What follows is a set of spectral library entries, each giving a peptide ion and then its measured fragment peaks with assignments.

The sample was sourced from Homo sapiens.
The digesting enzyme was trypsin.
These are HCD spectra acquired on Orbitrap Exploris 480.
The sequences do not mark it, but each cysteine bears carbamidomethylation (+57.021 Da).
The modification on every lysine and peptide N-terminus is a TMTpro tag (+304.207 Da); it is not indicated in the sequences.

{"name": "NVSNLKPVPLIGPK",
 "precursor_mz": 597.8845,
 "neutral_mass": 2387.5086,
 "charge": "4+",
 "productMz": [110.071,116.071,120.081,136.062,136.076,152.057,155.081,169.133,175.119,183.149,185.092,194.648,197.128,201.123,211.144,213.087,227.103,230.170,248.194,269.124,270.109,274.690,287.135,294.180,301.114,303.201,304.162,305.214,323.225,324.229,351.199,358.699,380.157,381.250,387.285,388.288,390.304,392.246,398.167,405.314,407.265,416.596,416.746,418.298,419.257,434.258,450.318,451.320,461.304,490.332,508.341,517.366,518.326,527.315,534.357,546.393,548.373,552.368,555.310,564.403,587.348,590.383,604.393,605.357,605.394,618.900,623.893,624.384,629.431,630.450,632.398,632.897,656.358,660.437,661.456,677.489,681.425,684.352,691.406,701.392,716.960,718.478,719.401,730.458,730.958,747.471,769.442,777.559,797.437,804.491,832.486,836.027,849.510,928.616,1037.725,1038.729,1039.733,1107.664,1108.666,1109.670],
 "abundance": [15,3,10,3,11,7,7,28,9,38,14,4,15,5,37,36,3,37,3,3,10,40,11,8,4,7,7,55,5,5,8,3,6,4,3,49,5,9,29,5,5,3,4,13,23,3,3,74,11,5,4,5,21,3,13,4,45,4,13,6,8,3,3,9,59,11,3,6,4,3,8,100,13,5,3,3,5,75,3,6,9,18,36,4,20,3,12,4,26,3,14,3,9,10,4,9,15,3,5,10],
 "ann": ["","","","","","","","","","","","","","","","","","","","","","y2++","","int(PVP)","","y3++","","tag ion","","int(PLI)","","","","int(PLIG)","","","","","","","int(PVPL)","","","","b1","","","y1","","a2","","","b2","","","","y2","","","","b3-H2O","","","b3","y3","","b6-H2O++","b6-NH3++","int(KPV)","","","b6++","","int(NLK)","","","b7++","","a4","b4-H2O","","y4","b4","","b8++","int(SNLK)","","","","a5","b5","b10++","","y6","","","","","",""]}
How sure: high